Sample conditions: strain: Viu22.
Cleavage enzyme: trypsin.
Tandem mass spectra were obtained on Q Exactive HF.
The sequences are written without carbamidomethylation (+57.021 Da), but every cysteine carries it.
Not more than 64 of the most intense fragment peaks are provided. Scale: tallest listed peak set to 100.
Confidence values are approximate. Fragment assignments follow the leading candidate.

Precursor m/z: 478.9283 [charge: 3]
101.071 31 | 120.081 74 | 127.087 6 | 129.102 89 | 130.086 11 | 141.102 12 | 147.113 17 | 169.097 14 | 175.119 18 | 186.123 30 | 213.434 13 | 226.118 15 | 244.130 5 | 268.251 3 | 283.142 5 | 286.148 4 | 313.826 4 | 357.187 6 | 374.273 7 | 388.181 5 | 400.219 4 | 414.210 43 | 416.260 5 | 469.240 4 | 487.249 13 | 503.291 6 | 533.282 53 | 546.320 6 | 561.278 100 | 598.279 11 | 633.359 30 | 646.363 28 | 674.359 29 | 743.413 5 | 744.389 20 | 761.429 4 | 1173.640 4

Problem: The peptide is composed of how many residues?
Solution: It has 13 residues.

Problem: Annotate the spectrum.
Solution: {"Q immonium": 101.071, "F immonium": 120.081, "y1-H2O+": 129.102, "y1-NH3+": 130.086, "y1+": 147.113, "internal DK": 244.130, "b3+": 357.187, "y3+": 374.273, "internal SGDK": 388.181, "internal GDKV": 400.219, "b4+": 414.210, "a5+": 533.282, "y5+": 546.320, "b5+": 561.278, "y6+": 633.359, "a6+": 646.363, "b6+": 674.359, "y7-H2O+": 743.413, "y7-NH3+": 744.389}

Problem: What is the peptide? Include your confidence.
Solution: RAEGFLQSGDKVK, 99%

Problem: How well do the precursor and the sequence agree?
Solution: Referenced to the computed m/z of 478.9282, the error is +0.3 ppm.

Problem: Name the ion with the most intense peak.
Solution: Ion: b5+. m/z: 561.278. Corresponds to the first 5 residues (RAEGF), charge 1+.

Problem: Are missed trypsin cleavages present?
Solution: 2 altogether: after R1 and K11.

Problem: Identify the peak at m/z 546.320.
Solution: It is y5+ at m/z 546.320: the last 5 residues (GDKVK), charge 1+.